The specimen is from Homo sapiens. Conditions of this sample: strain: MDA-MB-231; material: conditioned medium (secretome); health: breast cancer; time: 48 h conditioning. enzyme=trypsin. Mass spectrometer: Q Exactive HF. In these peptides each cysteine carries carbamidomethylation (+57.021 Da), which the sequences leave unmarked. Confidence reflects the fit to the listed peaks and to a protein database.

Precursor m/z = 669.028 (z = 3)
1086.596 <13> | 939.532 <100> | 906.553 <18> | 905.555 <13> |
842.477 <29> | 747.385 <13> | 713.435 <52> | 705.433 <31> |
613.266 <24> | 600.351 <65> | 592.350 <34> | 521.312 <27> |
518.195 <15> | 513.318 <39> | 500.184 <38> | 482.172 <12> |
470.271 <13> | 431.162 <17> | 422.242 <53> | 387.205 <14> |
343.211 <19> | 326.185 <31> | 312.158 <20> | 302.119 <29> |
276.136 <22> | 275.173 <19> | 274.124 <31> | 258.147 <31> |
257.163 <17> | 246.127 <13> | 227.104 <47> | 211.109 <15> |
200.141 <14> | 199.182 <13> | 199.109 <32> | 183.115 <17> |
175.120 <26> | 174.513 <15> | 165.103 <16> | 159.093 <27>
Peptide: FSANLSWLFPELSGLPAR (strong)
Modified residues: none
Explained intensity: 44%
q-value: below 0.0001
Species: Homo sapiens
Measured neutral mass: 2004.062 Da
Annotation: 175.120 y1, 343.211 y3, 513.318 y5, 257.163 y5^2+, 600.351 y6, 713.435 y7, 842.477 y8, 939.532 y9, 470.271 y9^2+, 1086.596 y10, 326.185 y3-17, 258.147 int(LSG), 387.205 int(LSW), 159.093 imm W